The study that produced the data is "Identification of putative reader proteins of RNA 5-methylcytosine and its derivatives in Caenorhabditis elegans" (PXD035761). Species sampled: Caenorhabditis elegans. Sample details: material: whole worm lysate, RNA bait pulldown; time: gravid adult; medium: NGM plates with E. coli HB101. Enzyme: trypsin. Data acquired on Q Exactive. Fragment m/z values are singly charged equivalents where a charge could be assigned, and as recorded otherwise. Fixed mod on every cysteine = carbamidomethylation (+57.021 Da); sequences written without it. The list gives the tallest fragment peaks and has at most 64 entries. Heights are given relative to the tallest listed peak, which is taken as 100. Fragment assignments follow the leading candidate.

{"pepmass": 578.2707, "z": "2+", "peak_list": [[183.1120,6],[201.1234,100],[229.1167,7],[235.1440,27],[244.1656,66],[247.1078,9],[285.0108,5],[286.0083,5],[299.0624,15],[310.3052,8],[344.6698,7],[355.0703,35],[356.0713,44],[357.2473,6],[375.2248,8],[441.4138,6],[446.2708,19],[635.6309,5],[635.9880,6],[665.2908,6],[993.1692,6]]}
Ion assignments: no ion series assigned
Best candidate: not identified